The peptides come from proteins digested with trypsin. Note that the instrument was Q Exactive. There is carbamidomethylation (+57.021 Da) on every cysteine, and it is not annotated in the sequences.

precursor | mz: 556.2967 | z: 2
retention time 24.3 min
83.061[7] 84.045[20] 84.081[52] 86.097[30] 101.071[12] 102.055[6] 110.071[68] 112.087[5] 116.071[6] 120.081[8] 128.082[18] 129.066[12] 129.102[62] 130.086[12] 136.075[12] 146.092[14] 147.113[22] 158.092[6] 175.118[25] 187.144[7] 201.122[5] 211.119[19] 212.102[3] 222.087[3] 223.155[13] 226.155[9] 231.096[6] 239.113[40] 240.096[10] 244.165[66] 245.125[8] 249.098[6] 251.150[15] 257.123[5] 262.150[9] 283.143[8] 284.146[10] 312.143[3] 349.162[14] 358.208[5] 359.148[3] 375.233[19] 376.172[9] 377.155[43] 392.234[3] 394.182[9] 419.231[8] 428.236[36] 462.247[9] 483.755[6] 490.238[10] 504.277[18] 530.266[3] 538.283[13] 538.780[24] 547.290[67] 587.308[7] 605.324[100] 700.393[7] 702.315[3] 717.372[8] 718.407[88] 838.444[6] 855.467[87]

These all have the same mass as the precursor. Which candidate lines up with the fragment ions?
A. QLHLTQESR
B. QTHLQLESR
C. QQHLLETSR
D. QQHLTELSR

Chosen: D (QQHLTELSR). b and y ion matches: 2 for A, 3 for B, 8 for C and 10 for D.

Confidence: 0.99
Marked peaks: E-H2O immonium at 84.05, L/I immonium at 86.10, a1 at 101.07, E immonium at 102.06, H immonium at 110.07, R-NH3 immonium at 112.09, y1-NH3 at 158.09, y1 at 175.12, internal LS at 201.12, internal HL-CO at 223.16, internal TE at 231.10, b2-H2O at 239.11, b2-NH3 at 240.10, y2-NH3 at 245.13, internal HL at 251.15, b2 at 257.12, y2 at 262.15, y3-NH3 at 358.21, y3 at 375.23, b3-H2O at 376.17, b3-NH3 at 377.16, b3 at 394.18, y7-H2O^2+ at 419.23, y7^2+ at 428.24, y8-NH3^2+ at 483.76, b4-NH3 at 490.24, y4 at 504.28, p-H2O^2+ at 547.29, y5-H2O at 587.31, y5 at 605.32, y6-H2O at 700.39, y6 at 718.41, y7-NH3 at 838.44, y7 at 855.47